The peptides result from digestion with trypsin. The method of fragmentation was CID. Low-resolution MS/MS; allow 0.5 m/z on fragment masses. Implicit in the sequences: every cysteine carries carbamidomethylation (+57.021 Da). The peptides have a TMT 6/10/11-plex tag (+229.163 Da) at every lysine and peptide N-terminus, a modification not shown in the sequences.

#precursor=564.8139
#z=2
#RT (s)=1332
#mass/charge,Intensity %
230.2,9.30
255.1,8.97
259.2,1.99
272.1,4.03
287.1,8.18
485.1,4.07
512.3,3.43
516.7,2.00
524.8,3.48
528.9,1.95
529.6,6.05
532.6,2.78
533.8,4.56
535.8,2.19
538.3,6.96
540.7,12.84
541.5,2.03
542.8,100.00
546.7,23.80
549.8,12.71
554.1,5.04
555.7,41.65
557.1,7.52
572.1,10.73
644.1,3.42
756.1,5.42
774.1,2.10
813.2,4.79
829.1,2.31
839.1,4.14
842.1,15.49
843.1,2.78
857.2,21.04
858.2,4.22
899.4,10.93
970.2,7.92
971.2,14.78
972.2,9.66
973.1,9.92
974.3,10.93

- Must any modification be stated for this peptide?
  Modifications to report: none.

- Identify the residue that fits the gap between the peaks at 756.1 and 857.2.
  A difference of 101.1 is observed; it matches threonine (T), residue mass 101.0.

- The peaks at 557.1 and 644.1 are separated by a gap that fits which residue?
  The gap is 87.0, which matches serine (S), residue mass 87.0.

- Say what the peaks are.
  272.1 y2
287.1 b1
485.1 b3
554.1 b4-H2O
555.7 p-H2O++
557.1 y5
572.1 b4
644.1 y6
756.1 b6
839.1 b7-H2O
842.1 y8
843.1 y8 iso1
857.2 b7
858.2 b7 iso1

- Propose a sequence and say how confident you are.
  GPTSPSTPR
How sure: secure, 99%
Could also be: nothing close